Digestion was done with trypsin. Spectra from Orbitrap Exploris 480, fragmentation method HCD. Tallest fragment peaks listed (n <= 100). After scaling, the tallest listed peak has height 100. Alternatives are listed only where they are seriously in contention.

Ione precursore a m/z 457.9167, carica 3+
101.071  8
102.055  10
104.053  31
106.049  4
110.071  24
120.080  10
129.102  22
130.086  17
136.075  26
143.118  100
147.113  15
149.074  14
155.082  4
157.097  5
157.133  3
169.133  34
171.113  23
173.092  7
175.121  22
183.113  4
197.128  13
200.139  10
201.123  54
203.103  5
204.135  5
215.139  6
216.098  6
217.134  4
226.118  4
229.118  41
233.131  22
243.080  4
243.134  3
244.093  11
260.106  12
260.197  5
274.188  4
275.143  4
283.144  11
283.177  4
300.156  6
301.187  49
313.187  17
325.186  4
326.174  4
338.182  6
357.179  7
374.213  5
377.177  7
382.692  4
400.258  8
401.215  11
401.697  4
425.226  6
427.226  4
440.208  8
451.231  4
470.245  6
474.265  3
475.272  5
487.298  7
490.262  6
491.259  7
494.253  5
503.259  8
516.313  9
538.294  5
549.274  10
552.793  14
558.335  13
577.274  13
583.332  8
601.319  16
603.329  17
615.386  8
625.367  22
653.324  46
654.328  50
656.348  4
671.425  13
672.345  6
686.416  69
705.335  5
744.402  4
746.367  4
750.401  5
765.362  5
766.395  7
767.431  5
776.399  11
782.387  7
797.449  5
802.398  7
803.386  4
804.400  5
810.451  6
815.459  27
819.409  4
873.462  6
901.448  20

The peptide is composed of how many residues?
It contains 13 residues.

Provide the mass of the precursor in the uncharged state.
M = (m/z − 1.00728) × 3 = 1370.728 Da.

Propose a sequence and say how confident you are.
  GIPVENHPQVPGK, 99%

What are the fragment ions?
147.113 (y1), 204.135 (y2), 301.187 (y3), 400.258 (y4), 625.367 (y6), 313.187 (y6++), 503.259 (y9++), 552.793 (y10++), 601.319 (y11++), 401.215 (y11+++), 171.113 (b2), 129.102 (y1-H2O), 130.086 (y1-NH3), 283.177 (y3-H2O), 494.253 (y9-H2O++), 143.118 (a2), 325.186 (int. PQV), 326.174 (int. PVE), 577.274 (int. PVENH), 101.071 (Imm-Q), 102.055 (Imm-E), 110.071 (Imm-H)
Probably mixed in: VEAVNAALK, 2+, precursor 457.77. Ions: 229.118 (b2), 260.197 (y2), 300.156 (b3), 516.313 (y5), 615.386 (y6), 686.416 (y7), 815.459 (y8)